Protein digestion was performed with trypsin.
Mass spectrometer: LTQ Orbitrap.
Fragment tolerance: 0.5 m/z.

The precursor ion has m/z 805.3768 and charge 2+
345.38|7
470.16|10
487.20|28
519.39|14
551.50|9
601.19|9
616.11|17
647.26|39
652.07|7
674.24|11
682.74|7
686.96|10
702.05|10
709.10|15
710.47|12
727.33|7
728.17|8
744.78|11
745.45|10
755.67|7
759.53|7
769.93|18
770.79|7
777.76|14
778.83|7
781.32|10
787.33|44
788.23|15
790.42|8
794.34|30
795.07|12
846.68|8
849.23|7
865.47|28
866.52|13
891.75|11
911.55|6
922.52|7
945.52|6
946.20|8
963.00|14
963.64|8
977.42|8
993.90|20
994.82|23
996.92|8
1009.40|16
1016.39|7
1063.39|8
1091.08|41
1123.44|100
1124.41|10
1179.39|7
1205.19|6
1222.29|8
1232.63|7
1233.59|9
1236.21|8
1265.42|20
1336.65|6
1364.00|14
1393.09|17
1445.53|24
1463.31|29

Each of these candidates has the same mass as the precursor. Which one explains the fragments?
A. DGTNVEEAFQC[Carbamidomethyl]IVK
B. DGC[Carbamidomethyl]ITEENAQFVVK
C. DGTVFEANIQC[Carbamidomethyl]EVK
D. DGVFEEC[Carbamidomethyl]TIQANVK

Option A.

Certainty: 99%
Labelled peaks: {"b5-NH3": 470.16, "b5": 487.20, "y4": 519.39, "b6": 616.11, "y5": 647.26, "b7-H2O": 727.33, "b7-NH3": 728.17, "b7": 745.45, "y6": 794.34, "y7": 865.47, "y7 13C": 866.52, "b9-NH3": 946.20, "y8-NH3": 977.42, "a10": 1063.39, "b10": 1091.08, "y9": 1123.44, "y9 13C": 1124.41, "y11": 1336.65, "b13-H2O": 1445.53}